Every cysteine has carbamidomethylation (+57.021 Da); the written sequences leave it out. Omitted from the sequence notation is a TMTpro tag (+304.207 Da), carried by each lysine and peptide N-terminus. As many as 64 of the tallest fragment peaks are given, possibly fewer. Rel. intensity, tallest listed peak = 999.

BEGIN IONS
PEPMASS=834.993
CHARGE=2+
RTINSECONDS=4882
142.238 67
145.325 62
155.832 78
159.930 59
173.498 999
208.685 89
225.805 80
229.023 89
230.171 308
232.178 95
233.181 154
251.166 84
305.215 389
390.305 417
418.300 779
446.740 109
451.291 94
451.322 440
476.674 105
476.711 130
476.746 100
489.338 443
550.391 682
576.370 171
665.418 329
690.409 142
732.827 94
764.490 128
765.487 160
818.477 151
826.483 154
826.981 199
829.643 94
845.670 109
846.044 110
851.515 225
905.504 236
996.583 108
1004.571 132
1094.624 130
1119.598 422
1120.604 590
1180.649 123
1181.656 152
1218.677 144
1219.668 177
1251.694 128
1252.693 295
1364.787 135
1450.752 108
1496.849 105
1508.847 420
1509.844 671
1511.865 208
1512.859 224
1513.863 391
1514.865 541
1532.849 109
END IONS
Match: IASNQSVDVK 99%
Mods: only the fixed ones; Calculated mass: 1667.9703 Da; Explained intensity: 44%; Bond coverage: 9 of 9
Peak assignments: [(418.30, "b1"), (550.39, "y2"), (489.34, "b2"), (451.32, "y1"), (1119.60, "b8"), (390.31, "a1"), (305.22, "tag ion"), (665.42, "y3"), (905.50, "b6"), (851.52, "y5"), (826.98, "precursor-NH3++ iso1"), (576.37, "b3"), (826.48, "precursor-NH3++"), (1181.66, "y8 iso1"), (818.48, "b5"), (1218.68, "b9"), (690.41, "b4"), (1004.57, "b7"), (764.49, "y4"), (1251.69, "y9"), (1180.65, "y8")]

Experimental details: Sample organism: Mus musculus. Protease: trypsin. The spectra come from Orbitrap Fusion, and fragmentation was by HCD.